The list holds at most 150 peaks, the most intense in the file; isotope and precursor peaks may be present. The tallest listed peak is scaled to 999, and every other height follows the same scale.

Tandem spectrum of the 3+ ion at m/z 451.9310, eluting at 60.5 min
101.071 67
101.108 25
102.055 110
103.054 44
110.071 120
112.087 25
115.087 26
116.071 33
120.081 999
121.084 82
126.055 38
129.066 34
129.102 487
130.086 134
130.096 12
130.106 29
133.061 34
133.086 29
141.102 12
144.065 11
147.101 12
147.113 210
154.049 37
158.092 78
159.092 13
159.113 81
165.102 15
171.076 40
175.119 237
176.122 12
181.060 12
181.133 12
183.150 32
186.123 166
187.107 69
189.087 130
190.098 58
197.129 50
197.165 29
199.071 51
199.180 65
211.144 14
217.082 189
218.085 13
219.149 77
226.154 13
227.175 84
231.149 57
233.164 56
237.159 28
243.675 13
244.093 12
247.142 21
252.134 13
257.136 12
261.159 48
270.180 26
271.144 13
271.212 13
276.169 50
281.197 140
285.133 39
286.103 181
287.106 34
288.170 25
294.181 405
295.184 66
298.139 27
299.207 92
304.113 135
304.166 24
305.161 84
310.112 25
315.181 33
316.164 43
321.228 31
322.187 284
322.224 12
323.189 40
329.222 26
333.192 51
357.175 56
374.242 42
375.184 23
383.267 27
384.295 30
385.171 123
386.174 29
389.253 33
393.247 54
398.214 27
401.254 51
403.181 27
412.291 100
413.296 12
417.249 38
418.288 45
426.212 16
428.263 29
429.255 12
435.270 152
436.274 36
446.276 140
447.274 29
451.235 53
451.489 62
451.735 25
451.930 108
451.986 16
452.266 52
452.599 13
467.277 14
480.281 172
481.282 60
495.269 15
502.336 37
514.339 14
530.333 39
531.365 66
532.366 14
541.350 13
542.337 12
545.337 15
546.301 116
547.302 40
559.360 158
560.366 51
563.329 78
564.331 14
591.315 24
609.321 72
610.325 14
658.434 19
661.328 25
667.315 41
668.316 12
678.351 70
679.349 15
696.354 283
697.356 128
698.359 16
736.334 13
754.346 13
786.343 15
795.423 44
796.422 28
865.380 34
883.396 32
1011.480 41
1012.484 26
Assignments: 147.11 = y1, 294.18 = y2, 393.25 = y3, 197.13 = y3++, 480.28 = y4, 609.32 = y5, 696.35 = y6, 795.42 = y7, 398.21 = y7++, 186.12 = b2, 299.21 = b3, 412.29 = b4, 559.36 = b5, 129.10 = y1-H2O, 130.09 = y1-NH3, 276.17 = y2-H2O, 591.32 = y5-H2O, 678.35 = y6-H2O, 281.20 = b3-H2O, 141.10 = b3-H2O++, 541.35 = b5-H2O, 542.34 = b5-NH3, 271.21 = a3, 384.30 = a4, 531.37 = a5, 451.93 = precursor+++, 286.10 = internal SES-H2O, 304.11 = internal SES, 374.24 = internal ILF, 403.18 = internal VSES, 502.34 = internal KILF, 101.11 = imm. K, 102.06 = imm. E, 120.08 = imm. F, 121.08 = imm. F isotope, 130.11 = y1-H2O isotope, 287.11 = internal SES-H2O isotope, 295.18 = y2 isotope, 413.30 = b4 isotope, 452.27 = precursor+++ isotope, 452.60 = precursor+++ 2nd isotope, 481.28 = y4 isotope, 532.37 = a5 isotope, 560.37 = b5 isotope, 610.33 = y5 isotope, 679.35 = y6-H2O isotope, 697.36 = y6 isotope, 698.36 = y6 2nd isotope, 796.42 = y7 isotope
Sequences that fit:
  GKILFVSESVFK	near certain
Molecular formula: C65H104N14O17
Monoisotopic mass: 1352.7704 Da
Backbone bonds with an ion: 10 of 11
Protein: Basic helix-loop-helix ARNT-like protein 1 (BMAL1, O00327)
Order not fixed by the main ion series: G1-K2

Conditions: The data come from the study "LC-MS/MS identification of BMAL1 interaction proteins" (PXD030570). Organism: Homo sapiens. Enzymatic digestion was performed using trypsin. Fragmentation was carried out by HCD, with Q Exactive as the instrument.